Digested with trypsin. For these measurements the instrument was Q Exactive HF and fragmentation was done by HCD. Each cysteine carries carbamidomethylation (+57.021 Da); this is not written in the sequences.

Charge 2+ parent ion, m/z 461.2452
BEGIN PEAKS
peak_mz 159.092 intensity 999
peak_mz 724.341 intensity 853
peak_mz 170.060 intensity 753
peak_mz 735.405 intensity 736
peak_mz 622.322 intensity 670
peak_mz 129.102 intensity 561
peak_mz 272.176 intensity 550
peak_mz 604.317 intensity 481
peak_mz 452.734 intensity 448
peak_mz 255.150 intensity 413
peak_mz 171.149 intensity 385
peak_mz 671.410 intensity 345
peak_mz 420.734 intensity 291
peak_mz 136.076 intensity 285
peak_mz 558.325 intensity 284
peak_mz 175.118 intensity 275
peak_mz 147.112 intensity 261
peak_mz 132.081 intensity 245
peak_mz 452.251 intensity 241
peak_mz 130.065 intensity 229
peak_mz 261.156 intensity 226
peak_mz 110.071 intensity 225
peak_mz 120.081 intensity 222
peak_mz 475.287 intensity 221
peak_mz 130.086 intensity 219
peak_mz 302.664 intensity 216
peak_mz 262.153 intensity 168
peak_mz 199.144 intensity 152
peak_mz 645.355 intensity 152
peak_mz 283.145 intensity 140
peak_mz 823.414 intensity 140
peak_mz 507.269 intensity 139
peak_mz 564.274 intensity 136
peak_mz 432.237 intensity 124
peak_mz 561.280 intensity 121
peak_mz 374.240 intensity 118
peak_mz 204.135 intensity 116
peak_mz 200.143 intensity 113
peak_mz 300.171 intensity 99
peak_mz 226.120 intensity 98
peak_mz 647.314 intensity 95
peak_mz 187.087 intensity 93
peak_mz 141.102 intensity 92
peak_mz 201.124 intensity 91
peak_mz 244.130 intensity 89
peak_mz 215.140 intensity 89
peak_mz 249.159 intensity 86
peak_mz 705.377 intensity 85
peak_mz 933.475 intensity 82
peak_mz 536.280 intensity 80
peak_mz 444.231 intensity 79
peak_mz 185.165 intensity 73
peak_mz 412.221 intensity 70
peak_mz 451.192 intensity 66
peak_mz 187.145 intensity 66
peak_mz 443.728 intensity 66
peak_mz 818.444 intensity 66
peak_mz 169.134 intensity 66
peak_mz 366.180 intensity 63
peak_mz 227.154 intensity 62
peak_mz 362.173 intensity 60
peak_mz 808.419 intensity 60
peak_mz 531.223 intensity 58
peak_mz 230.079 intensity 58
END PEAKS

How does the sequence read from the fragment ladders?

The uncharged mass of the precursor at m/z 461.2452 (2+) is 920.476 Da.

y ladder as read from the C-terminus, with water plus a proton (19.018) as the base:
y1 147.112: +128.094 = K
y2 261.156: +114.044 = N
y3 374.240: +113.084 = L/I
y4 475.287: +101.047 = T
y5 622.322: +147.035 = M(+15.99)
y6 735.405: +113.083 = L/I
MH+ minus the last y ion: 186.08 = W

The matched peptide reads WLM(ox)TLNK and has a calculated mass of 920.479 Da. The steps do not tell L from I, so the letters chosen there are not shown by the ladders.

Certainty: confident, 99%
Annotation: 159.092 -> W immonium | 735.405 -> y(6) | 622.322 -> y(5) | 129.102 -> y(1)-H2O | 272.176 -> a(2) | 604.317 -> y(5)-H2O | 452.734 -> parent-NH3++ | 671.410 -> y(6)-CH4SO | 558.325 -> y(5)-CH4SO | 147.112 -> y(1) | 261.156 -> y(2) | 475.287 -> y(4) | 130.086 -> y(1)-NH3 | 302.664 -> y(5)-H2O++ | 374.240 -> y(3) | 300.171 -> b(2) | 244.130 -> y(2)-NH3 | 362.173 -> int LM(ox)T